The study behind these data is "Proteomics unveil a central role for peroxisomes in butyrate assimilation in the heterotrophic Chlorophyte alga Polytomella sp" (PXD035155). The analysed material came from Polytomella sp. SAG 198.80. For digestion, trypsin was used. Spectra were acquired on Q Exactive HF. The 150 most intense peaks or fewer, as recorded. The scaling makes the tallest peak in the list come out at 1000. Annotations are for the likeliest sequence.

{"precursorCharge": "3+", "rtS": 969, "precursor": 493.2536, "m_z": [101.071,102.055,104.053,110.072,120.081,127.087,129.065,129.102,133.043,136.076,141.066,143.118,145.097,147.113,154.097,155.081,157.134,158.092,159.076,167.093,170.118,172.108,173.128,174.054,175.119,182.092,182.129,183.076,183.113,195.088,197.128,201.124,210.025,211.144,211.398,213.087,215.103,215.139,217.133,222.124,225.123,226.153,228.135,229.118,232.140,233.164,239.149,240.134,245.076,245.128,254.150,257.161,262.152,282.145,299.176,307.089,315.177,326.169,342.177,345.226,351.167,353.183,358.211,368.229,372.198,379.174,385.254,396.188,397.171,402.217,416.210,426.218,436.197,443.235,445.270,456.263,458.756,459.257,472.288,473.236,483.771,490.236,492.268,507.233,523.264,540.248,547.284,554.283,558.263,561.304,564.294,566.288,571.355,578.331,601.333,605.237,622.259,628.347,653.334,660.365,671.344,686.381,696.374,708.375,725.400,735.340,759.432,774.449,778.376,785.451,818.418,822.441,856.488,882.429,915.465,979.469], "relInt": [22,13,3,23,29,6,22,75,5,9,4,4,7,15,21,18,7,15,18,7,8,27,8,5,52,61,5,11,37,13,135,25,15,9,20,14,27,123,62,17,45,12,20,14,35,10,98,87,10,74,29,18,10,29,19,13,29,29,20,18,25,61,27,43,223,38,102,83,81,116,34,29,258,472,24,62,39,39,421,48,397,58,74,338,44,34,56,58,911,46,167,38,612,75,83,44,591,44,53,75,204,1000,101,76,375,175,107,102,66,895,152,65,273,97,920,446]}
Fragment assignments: y(1) +R at 175.119, y(2) +G at 232.140, y(3) +M[Oxidation] at 379.174, y(4) +G at 436.197, y(5) +A at 507.233, y(6) +D at 622.259, y(7) +L at 735.340, y(9) +PF at 979.469, y(9)(2+) at 490.236, y(10)(2+) +K at 554.283, b(7) at 856.488, y(1)-17 at 158.092, y(3)-64 at 315.177, y(4)-64 at 372.198, y(5)-64 at 443.235, y(6)-64 at 558.263, y(6)-17 at 605.237, y(7)-64 at 671.344, y(8)-64 at 818.418, y(9)-64 at 915.465, b(2)-18 at 225.123, b(3)-18 at 353.183, b(5)-18 at 578.331, b(6)-18 at 725.400, a(1) at 102.055, a(2) at 215.139, internal-PFL at 358.211, internal-PFLD at 473.236, imm Q at 101.071, imm M at 104.053, imm F at 120.081
Plausible peptides: {"EIQKPFLDAGM[Oxidation]GR": 0.99}
Mods: oxidation on M11; Elemental formula: C64H104N18O20S; Intensity explained: 48%; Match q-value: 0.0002; Observed mass: 1476.739 Da